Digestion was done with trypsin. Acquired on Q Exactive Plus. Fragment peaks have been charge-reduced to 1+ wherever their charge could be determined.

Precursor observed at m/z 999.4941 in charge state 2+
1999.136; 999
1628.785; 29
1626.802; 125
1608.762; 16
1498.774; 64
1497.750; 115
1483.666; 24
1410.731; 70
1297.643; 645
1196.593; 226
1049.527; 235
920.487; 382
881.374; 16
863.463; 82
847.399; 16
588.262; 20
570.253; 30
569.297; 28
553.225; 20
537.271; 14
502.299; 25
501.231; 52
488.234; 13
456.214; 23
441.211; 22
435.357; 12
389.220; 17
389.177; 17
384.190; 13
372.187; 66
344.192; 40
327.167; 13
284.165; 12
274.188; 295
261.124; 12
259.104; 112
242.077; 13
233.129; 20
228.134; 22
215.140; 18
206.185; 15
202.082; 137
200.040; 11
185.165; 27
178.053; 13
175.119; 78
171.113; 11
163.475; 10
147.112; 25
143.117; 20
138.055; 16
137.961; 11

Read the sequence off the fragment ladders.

The precursor ion (m/z 999.4941, charge 2+) has a neutral mass of 1996.974 Da.

Reading the y ions from the C-terminus, with water plus a proton (19.018) as the start:
y1 175.119: +156.101 = R
y2 274.188: +99.069 = V
y4 502.299: +228.111 = a gap that could be D + L/I, or E + V, or M + P
y? 863.463: +361.164 = a gap of unknown composition
y? 920.487: +57.024 = G
y? 1049.527: +129.040 = E
y? 1196.593: +147.066 = F
y? 1297.643: +101.050 = T
y? 1410.731: +113.088 = L/I
y? 1497.750: +87.019 = S
y? 1626.802: +129.052 = E
Gap between the last y ion and the whole peptide (MH+): 371.18 = a gap of unknown composition

We read the b series from the N-terminus, starting from a proton (1.007):
b2 202.082: +201.075 = a gap that could be N + S
b3 259.104: +57.022 = G
b4 372.187: +113.083 = L/I
b5 501.231: +129.044 = E
b6 588.262: +87.031 = S

Sequence with mass gaps: [gap 201.075]GLESLTFEG[gap 361.164][gap 228.111]VR. I and L are not distinguished.

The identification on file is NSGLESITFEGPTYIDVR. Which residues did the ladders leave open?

NS accounts for the 201.075 gap (calc. 201.075).
PTY accounts for the 361.164 gap (calc. 361.164).
ID accounts for the 228.111 gap (calc. 228.111).
Peptide mass: 1996.974 Da (calculated).

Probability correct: 0.99
Annotation: 143.117 internal GL-CO | 171.113 internal GL | 175.119 y1 | 202.082 b2 | 215.140 internal IT | 242.077 b3-NH3 | 259.104 b3 | 274.188 y2 | 344.192 a4 | 372.187 b4 | 501.231 b5 | 502.299 y4 | 570.253 b6-H2O | 588.262 b6 | 863.463 y7 | 920.487 y8 | 1049.527 y9 | 1196.593 y10 | 1297.643 y11 | 1410.731 y12 | 1497.750 y13 | 1626.802 y14